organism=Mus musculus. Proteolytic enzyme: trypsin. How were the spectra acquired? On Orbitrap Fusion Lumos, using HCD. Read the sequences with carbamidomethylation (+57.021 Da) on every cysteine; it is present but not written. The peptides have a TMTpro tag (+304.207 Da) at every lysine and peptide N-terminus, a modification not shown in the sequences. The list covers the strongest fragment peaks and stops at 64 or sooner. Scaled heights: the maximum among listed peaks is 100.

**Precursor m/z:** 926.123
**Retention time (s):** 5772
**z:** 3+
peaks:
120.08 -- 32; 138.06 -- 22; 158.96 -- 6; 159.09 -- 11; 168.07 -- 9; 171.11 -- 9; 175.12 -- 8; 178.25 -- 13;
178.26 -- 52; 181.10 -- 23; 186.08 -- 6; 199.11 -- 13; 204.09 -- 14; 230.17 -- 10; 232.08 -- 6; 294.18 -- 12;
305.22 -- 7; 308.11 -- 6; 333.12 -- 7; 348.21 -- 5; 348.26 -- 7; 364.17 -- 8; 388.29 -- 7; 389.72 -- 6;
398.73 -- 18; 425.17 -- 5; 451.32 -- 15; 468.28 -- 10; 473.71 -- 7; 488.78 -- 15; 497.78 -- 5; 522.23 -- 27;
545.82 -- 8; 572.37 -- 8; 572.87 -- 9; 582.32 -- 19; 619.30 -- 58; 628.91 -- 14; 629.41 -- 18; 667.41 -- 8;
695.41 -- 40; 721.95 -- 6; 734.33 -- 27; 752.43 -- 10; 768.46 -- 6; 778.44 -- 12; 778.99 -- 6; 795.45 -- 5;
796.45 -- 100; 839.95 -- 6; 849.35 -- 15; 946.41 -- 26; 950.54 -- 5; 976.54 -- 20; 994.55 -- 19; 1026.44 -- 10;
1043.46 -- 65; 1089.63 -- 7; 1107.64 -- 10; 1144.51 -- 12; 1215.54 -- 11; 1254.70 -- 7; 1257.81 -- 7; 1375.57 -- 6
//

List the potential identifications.
YNLTPTIFFCATPPDDGNLCR
Match probability: 0.99

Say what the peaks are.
{"y1": 175.12, "y5": 619.30, "y6": 734.33, "y7": 849.35, "y8": 946.41, "y8++": 473.71, "y9": 1043.46, "y9++": 522.23, "y10": 1144.51, "y11": 1215.54, "y12": 1375.57, "b1": 468.28, "b2": 582.32, "b3": 695.41, "b4": 796.45, "b6": 994.55, "b7": 1107.64, "b8": 1254.70, "y9-NH3": 1026.44, "b4-H2O": 778.44, "b6-H2O": 976.54, "b7-H2O": 1089.63, "a3": 667.41, "a4": 768.46, "TP-CO internal": 171.11, "TP-H2O internal": 181.10, "TP internal": 199.11, "CA internal": 232.08, "FC internal": 308.11, "CAT internal": 333.12, "PPDD internal": 425.17, "immonium F": 120.08, "tag ion": 305.22}

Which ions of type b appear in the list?
b1, b2, b3, b4, b6, b7 and b8.

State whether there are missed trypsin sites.
No.